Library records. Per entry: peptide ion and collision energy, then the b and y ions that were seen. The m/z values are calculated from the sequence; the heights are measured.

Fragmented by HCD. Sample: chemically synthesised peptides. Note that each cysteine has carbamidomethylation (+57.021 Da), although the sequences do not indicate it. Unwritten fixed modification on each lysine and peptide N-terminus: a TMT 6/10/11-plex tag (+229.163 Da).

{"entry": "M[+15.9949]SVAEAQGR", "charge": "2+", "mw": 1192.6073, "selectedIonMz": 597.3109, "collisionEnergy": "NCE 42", "peak_list": [[834.423, 110, "b6"], [817.416, 869, "y8"], [763.386, 220, "b5"], [730.384, 739, "y7"], [634.343, 120, "b4"], [631.316, 290, "y6"], [563.306, 120, "b3"], [560.279, 160, "y5"], [431.236, 999, "y4"], [377.206, 90, "b1"], [360.199, 80, "y3"], [232.140, 210, "y2"], [175.119, 849, "y1"]]}

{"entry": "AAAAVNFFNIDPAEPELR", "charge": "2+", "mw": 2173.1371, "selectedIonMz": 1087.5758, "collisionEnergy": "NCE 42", "peak_list": [[1135.610, 20, "b9"], [1021.567, 20, "b8"], [874.498, 60, "b7"], [811.431, 879, "y7"], [727.430, 230, "b6"], [714.378, 10, "y6"], [643.341, 20, "y5"], [613.387, 210, "b5"], [514.319, 999, "b4"], [443.282, 649, "b3"], [417.246, 10, "y3"], [372.244, 490, "b2"], [301.207, 390, "b1"], [288.203, 440, "y2"], [175.119, 310, "y1"]]}

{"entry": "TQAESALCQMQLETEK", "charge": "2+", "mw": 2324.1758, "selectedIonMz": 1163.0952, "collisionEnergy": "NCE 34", "peak_list": [[1719.824, 40, "b13"], [1590.782, 50, "b12"], [1579.802, 50, "y11"], [1508.765, 100, "y10"], [1477.698, 90, "b11"], [1395.681, 190, "y9"], [1349.639, 140, "b10"], [1235.650, 120, "y8"], [1218.599, 210, "b9"], [1107.592, 250, "y7"], [1090.540, 200, "b8"], [976.551, 220, "y6"], [930.509, 470, "b7"], [848.493, 360, "y5"], [817.425, 549, "b6"], [746.388, 410, "b5"], [735.409, 430, "y4"], [659.356, 649, "b4"], [606.366, 669, "y3"], [530.314, 310, "b3"], [505.318, 290, "y2"], [459.276, 410, "b2"], [376.276, 999, "y1"], [331.218, 310, "b1"]]}

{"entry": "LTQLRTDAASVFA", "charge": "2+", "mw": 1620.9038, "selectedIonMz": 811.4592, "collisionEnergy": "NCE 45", "peak_list": [[1286.727, 40, "b10"], [1279.664, 30, "y12"], [1199.695, 40, "b9"], [1128.657, 80, "b8"], [1057.620, 250, "b7"], [937.474, 30, "y9"], [693.401, 30, "b11^2"], [685.445, 549, "b4"], [643.867, 150, "b10^2"], [600.351, 200, "b9^2"], [572.361, 999, "b3"], [564.832, 200, "b8^2"], [529.314, 979, "b7^2"], [471.800, 70, "b6^2"], [469.241, 80, "y9^2"], [444.302, 430, "b2"], [343.254, 579, "b1"], [237.123, 460, "y2"]]}

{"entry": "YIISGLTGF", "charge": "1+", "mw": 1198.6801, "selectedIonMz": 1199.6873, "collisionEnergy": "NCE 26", "peak_list": [[1034.608, 290, "b8"], [977.587, 789, "b7"], [876.539, 999, "b6"], [807.461, 40, "y8"], [763.455, 420, "b5"], [706.434, 490, "b4"], [694.377, 40, "y7"], [619.402, 779, "b3"], [581.293, 20, "y6"], [506.318, 539, "b2"], [393.234, 220, "b1"], [324.155, 20, "y3"]]}

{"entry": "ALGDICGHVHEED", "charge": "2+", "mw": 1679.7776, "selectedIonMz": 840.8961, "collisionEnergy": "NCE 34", "peak_list": [[1380.585, 20, "y12"], [1267.501, 30, "y11"], [1152.603, 260, "b9"], [1095.452, 30, "y9"], [1053.535, 649, "b8"], [982.368, 20, "y8"], [916.476, 559, "b7"], [859.455, 260, "b6"], [822.338, 50, "y7"], [774.377, 190, "b12^2"], [765.316, 60, "y6"], [709.856, 390, "b11^2"], [699.424, 220, "b5"], [645.335, 360, "b10^2"], [628.257, 90, "y5"], [586.340, 689, "b4"], [576.805, 350, "b9^2"], [529.189, 739, "y4"], [527.271, 999, "b8^2"], [471.313, 50, "b3"], [414.291, 110, "b2"], [392.130, 30, "y3"], [301.207, 220, "b1"], [134.045, 40, "y1"]]}

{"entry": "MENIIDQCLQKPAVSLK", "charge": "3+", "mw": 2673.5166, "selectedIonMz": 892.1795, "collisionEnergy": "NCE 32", "peak_list": [[945.491, 428, "b6"], [916.494, 856, "b11^2"], [865.524, 571, "y11^2"], [843.550, 999, "y6"], [830.464, 143, "b5"], [717.380, 143, "b4"], [600.908, 143, "y7^2"], [576.392, 285, "y3"], [490.253, 143, "b2"], [376.276, 285, "y1"]]}